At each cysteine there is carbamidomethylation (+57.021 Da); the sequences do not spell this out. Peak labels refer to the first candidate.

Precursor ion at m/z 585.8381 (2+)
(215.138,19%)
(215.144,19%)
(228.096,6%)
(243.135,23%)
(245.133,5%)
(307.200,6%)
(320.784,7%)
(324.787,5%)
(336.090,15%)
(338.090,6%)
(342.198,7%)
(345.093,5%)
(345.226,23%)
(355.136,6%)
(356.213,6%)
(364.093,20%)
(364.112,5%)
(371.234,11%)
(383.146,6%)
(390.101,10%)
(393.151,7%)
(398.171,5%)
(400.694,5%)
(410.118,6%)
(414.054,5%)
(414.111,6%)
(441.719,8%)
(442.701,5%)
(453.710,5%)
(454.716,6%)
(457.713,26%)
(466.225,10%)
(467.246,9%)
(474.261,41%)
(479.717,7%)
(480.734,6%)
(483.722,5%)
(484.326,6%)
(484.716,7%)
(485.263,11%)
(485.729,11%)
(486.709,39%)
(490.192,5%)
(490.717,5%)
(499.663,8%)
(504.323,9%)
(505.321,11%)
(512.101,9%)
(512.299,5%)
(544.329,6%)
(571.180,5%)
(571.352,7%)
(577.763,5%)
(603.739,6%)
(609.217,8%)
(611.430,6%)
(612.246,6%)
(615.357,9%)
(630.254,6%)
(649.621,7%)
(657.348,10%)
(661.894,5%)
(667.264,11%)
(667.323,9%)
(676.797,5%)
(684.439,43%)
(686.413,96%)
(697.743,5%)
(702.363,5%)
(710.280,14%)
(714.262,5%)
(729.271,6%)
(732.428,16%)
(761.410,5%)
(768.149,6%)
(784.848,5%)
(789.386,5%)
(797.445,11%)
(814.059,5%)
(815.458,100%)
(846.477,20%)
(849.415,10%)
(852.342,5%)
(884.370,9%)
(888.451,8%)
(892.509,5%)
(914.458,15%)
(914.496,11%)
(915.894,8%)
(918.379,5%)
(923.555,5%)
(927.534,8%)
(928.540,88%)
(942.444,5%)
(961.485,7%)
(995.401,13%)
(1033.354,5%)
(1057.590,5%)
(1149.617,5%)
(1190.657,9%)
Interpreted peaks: 345.226 [y3 +AVR], 474.261 [y4 +E], 686.413 [y6 +VL], 815.458 [y7 +E], 928.540 [y8 +L], 243.135 [b2 +EI], 356.213 [b3 +L], 485.263 [b4 +E], 797.445 [y7-H2O], 467.246 [b4-H2O], 215.138 [a2], 342.198 [internal LEV]
Candidate: EILEVLEAVR (confident, 99%)
Modified residues: none | Elemental formula: C52H91N13O17 | Calculated monoisotopic mass: 1169.6656 Da | Precursor mass error: -3.4 ppm | Bonds covered: 5 of 9 | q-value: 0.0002 | From protein: Kinesin-like protein KIF15 (KIF15, A0AAA9T2V7) | Neutral mass: 1169.662 Da

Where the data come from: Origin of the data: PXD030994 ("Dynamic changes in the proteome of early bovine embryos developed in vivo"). The material is from Bos taurus. Embryo pools lysed, reduced, alkylated and Trypsin/LysC digested with PreOmics iST kit; one embryo-equivalent (~300 ng) on Aurora C18 nanoLC column, 120 min gradient, timsTOF Pro DDA-PASEF; spectral counting quantification. Sample details: strain: Holstein (donor dams); material: pooled embryos; setting: developed in vivo; time: blastocyst. Proteins were proteolysed with trypsin. The spectra were recorded on timsTOF Pro.